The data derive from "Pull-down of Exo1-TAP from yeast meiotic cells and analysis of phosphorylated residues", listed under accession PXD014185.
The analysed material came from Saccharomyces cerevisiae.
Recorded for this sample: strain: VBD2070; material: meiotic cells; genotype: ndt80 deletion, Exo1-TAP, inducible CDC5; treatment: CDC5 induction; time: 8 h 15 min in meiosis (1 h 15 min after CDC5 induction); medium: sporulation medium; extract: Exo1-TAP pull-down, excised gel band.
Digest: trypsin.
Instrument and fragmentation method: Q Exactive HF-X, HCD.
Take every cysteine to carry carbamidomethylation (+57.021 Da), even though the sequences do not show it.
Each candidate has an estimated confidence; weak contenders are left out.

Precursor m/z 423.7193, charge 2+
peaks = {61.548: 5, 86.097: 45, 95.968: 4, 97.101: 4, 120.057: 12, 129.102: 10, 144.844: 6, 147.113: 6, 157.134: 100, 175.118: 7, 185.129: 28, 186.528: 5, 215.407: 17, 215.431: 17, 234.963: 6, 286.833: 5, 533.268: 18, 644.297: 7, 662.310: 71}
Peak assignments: {"175.12": "y1 +R", "533.27": "y4 +EQT", "662.31": "y5 +E", "185.13": "b2 +AI", "644.30": "y5-H2O", "157.13": "a2", "86.10": "Imm-L/I"}
Peptide matches:
1) AIEEQTR (prob. 0.90)
Chemical formula: C34H59N11O14
Theoretical neutral mass: 845.4243 Da
Precursor mass error: -0.3 ppm
Matched intensity: 74%
Bond coverage: 3 of 6
Order not shown by the fragments: A1-I2, E4-T6